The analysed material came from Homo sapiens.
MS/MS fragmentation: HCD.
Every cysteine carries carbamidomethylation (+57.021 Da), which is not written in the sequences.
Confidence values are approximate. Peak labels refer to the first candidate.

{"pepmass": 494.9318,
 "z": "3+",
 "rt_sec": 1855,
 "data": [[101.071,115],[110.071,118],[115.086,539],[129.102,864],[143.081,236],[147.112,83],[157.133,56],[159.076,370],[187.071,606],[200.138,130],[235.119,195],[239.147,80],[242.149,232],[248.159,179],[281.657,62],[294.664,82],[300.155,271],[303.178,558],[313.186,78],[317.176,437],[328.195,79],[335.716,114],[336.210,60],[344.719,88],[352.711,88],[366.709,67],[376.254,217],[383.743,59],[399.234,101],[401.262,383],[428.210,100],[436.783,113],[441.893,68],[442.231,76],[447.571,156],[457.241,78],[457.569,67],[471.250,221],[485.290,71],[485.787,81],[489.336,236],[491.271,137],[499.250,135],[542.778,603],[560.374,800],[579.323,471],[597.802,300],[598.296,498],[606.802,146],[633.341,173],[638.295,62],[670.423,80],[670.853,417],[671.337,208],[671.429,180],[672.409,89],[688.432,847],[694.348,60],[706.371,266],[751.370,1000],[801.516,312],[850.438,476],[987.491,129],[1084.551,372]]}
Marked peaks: 579.323 -> y4, 694.348 -> y5 +D, 751.370 -> y6 +G, 850.438 -> y7 +V, 987.491 -> y8 +H, 1084.551 -> y9 +P, 542.778 -> y9++, 606.802 -> y10++ +Q, 670.853 -> y11++ +K, 447.571 -> y11+++, 706.371 -> y12++ +A, 471.250 -> y12+++, 143.081 -> b2 +AA, 399.234 -> b4 +KQ, 633.341 -> b6 +PH, 317.176 -> b6++, 366.709 -> b7++ +V, 242.149 -> y2-H2O, 597.802 -> y10-H2O++, 598.296 -> y10-NH3++, 115.086 -> a2, 200.138 -> internal AK, 235.119 -> internal PH, 328.195 -> internal AKQ, 491.271 -> internal KQPH, 101.071 -> imm(Q), 110.071 -> imm(H)
Possible identities:
#1 AAKQPHVGDYRQL - 99%
Modifications: none | Elemental formula: C65H103N21O19 | Mass error: -0.2 ppm | Explained intensity: 49% | Backbone bonds with an ion: 9 of 12 | Organism: Homo sapiens | Measured neutral mass: 1481.774 Da | Order not fixed by the main ion series: Y10-L13